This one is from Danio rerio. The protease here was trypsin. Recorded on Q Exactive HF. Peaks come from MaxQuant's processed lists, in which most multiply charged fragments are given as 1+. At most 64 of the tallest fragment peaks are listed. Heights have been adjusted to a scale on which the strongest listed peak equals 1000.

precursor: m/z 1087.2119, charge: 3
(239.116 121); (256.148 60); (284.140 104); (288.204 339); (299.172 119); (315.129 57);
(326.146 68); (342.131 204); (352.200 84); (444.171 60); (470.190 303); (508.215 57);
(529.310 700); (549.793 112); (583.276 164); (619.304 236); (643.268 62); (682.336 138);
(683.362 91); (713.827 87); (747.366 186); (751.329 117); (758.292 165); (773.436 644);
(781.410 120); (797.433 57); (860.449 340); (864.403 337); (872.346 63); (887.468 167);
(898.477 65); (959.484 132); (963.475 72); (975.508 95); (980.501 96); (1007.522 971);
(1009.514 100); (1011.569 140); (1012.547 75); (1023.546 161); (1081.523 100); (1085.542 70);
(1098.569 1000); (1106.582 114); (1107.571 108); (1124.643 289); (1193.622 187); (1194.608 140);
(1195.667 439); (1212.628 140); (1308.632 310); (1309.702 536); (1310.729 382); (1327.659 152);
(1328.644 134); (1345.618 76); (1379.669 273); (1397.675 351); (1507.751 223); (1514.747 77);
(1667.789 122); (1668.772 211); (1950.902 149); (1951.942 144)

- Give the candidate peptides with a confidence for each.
  * THLLGQFTLLANPWC[Carbamidomethyl]QADSVFLQSEDLR - confident

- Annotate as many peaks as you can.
  239.116 = b2, 284.140 = internal PW, 288.204 = y2, 299.172 = internal LGQ, 315.129 = internal QAD, 352.200 = b3, 444.171 = internal PWC[Carbamidomethyl], 619.304 = y5, 643.268 = internal PWC[Carbamidomethyl]QA, 747.366 = y6, 758.292 = internal PWC[Carbamidomethyl]QAD, 797.433 = b7, 860.449 = y7, 898.477 = b8, 1007.522 = y8, 1011.569 = b9, 1081.523 = p-NH3+++, 1106.582 = y9, 1124.643 = b10, 1193.622 = y10, 1195.667 = b11, 1308.632 = y11, 1309.702 = b12, 1379.669 = y12, 1507.751 = y13, 1667.789 = y14, 1950.902 = y16

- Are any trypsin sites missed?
  Missed sites: 0.

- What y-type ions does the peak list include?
  y2, y5, y6, y7, y8, y9, y10, y11, y12, y13, y14 and y16.

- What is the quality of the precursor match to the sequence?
  That is an error of +0.2 ppm, since the calculated m/z is 1087.2117.